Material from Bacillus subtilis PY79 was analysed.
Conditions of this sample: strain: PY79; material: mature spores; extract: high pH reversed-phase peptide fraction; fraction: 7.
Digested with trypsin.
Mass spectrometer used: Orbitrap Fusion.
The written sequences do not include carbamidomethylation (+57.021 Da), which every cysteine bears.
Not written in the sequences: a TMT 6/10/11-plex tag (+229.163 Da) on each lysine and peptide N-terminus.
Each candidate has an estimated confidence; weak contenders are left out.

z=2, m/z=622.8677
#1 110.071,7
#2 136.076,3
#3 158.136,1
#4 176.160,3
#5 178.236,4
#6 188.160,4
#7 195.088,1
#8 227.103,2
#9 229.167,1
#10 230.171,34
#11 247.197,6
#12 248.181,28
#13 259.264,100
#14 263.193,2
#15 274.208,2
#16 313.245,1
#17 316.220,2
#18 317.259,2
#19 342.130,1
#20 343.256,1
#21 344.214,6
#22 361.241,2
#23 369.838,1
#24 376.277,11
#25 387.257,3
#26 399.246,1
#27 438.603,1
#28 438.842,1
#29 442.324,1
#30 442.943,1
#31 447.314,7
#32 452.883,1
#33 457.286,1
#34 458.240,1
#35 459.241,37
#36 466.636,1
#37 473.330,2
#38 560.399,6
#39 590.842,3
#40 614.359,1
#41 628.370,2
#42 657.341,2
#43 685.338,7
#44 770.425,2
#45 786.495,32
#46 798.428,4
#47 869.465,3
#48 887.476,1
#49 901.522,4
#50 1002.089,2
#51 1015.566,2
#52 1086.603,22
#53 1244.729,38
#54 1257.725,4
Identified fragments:
230.171: whole tag
316.220: a(1)
342.130: int. DPE
344.214: b(1)
376.277: y(1)
447.314: y(2)
459.241: b(2)
560.399: y(3)
614.359: precursor-NH3++
657.341: a(4)
685.338: b(4)
770.425: a(5)
786.495: y(5)
798.428: b(5)
869.465: b(6)
901.522: y(6)
1244.729: precursor
Rank 1: NDPELAK
Chance of being right: 0.99
Lower-ranked matches: nothing close
Modified residues: only the fixed ones
Elemental formula: C49[13C]8H95N11[15N]2O17
Precursor error: +2.4 ppm
Intensity explained: 47%
Cleavages seen: 5 of 6
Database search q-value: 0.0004
Protein match: Phosphoglycerate kinase (pgk, P40924)
Precursor neutral mass: 1243.721 Da